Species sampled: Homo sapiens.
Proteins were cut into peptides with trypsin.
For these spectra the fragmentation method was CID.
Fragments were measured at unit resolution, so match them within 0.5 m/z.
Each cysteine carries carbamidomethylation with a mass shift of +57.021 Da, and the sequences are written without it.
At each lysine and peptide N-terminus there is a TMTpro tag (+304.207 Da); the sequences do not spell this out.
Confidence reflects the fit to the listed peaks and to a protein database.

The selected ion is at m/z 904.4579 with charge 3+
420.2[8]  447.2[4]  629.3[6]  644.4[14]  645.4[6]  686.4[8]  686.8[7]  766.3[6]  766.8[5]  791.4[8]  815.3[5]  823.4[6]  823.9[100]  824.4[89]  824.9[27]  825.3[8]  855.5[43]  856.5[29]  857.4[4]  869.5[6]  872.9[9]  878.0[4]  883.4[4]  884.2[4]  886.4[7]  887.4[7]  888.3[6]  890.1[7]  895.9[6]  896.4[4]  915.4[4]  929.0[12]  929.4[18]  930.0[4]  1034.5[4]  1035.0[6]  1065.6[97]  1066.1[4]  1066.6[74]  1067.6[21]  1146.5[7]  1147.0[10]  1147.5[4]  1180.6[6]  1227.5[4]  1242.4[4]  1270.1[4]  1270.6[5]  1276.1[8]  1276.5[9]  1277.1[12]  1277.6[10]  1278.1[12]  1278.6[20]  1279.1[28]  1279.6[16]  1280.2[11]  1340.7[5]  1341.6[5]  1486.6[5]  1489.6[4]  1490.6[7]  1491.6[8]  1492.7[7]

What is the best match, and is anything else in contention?
DKECTECDPLPNPSLTAR
Estimated probability: 99%

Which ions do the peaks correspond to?
m/z 420.2: b(1)
m/z 644.4: y(6)
m/z 645.4: y(6) iso1
m/z 686.4: b(6)++
m/z 766.3: b(7)++
m/z 823.9: b(8)++
m/z 855.5: y(8)
m/z 856.5: y(8) iso1
m/z 872.9: b(9)++
m/z 929.4: b(10)++
m/z 1034.5: b(12)++
m/z 1065.6: y(10)
m/z 1147.0: y(17)++
m/z 1180.6: y(11)
m/z 1340.7: y(12)

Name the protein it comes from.
CD27 antigen (CD27, P26842), residues 114 to 131.

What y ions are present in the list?
y6, y8, y10, y11, y12 and y17.

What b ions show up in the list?
b1, b6, b7, b8, b9, b10 and b12.